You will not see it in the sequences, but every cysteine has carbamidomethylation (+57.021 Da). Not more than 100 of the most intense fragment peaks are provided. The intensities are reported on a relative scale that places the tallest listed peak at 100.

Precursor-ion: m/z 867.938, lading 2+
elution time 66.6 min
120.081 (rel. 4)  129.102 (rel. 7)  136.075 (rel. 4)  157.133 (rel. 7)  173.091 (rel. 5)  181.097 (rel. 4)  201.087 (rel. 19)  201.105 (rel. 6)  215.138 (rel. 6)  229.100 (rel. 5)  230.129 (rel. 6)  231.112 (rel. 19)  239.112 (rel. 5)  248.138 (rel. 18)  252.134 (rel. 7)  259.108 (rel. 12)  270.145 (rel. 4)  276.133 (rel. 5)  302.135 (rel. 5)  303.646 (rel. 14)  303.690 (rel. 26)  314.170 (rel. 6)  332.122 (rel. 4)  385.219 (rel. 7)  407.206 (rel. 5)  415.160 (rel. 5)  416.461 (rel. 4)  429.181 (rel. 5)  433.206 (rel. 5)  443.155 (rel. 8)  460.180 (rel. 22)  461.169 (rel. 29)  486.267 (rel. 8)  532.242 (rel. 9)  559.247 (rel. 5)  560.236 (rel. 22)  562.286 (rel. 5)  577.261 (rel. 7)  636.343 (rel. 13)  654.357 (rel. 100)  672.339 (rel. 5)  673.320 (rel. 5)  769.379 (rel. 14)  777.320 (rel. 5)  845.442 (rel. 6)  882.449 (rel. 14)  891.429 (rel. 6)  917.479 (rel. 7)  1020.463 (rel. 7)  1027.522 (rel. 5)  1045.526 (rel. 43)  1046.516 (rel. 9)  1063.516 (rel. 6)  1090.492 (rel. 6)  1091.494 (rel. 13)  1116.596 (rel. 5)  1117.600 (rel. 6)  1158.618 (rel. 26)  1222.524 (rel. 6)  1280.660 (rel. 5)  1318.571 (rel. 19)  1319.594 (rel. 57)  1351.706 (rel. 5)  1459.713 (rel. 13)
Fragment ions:
ion	m/z
y3	385.22
y4	486.27
y6	654.36
y7	769.38
y9	1045.53
y10	1158.62
b2	276.13
b5	577.26
y1-H2O	129.10
y6-H2O	636.34
y9-H2O	1027.52
b2-NH3	259.11
b4-H2O	460.18
b4-NH3	461.17
b5-H2O	559.25
b5-NH3	560.24
b6-H2O	672.34
b6-NH3	673.32
b9-H2O	1063.52
a2	248.14
int AT	173.09
int TH	239.11
int PAT-H2O	252.13
int PAT	270.15
int SDV	302.14
int PATH	407.21
imm. F	120.08
imm. Y	136.08
Assignment: QFSDVIYLDPATHTK [0.99]
Elemental formula: C79H119N19O25; Calculated monoisotopic mass: 1733.8625 Da; Backbone bonds with an ion: 7 of 14; Source protein: Branched-chain-amino-acid aminotransferase (IGS65_002285, A0AAX1K3V3); Species: Streptococcus mutans; Observed mass: 1733.861 Da

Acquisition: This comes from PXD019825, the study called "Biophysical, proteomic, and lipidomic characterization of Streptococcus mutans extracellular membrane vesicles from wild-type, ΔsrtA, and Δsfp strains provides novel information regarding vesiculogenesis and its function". The sample comes from Streptococcus mutans serotype C. Sample details: material: cytoplasmic membrane; medium: Terleckyj defined medium; genotype: wild type. Peptides were produced with trypsin as the protease. Spectra from Q Exactive HF.